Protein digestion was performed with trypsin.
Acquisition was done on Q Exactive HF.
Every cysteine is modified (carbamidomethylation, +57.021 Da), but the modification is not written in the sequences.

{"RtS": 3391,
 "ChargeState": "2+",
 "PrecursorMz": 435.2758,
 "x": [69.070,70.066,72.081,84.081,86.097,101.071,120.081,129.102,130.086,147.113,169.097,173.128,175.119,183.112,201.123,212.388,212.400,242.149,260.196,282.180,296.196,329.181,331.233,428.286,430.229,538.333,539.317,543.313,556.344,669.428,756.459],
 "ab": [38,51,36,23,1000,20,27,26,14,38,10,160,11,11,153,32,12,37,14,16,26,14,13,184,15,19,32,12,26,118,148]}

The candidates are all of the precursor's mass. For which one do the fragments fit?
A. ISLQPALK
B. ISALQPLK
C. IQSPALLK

A, i.e. ISLQPALK. Per candidate, the matched b and y ions number 9 for A, 5 for B and 5 for C.

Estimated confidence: 0.99
Fragment matches: [(147.11, "y1"), (260.20, "y2"), (331.23, "y3"), (428.29, "y4"), (556.34, "y5"), (669.43, "y6"), (756.46, "y7"), (201.12, "b2"), (539.32, "b5"), (129.10, "y1-H2O"), (130.09, "y1-NH3"), (183.11, "b2-H2O"), (296.20, "b3-H2O"), (173.13, "a2"), (169.10, "int(PA)"), (242.15, "int(LQ)"), (282.18, "int(PAL)"), (329.18, "int(SLQ)"), (70.07, "immonium P"), (84.08, "immonium K-NH3"), (86.10, "immonium L/I"), (101.07, "immonium Q")]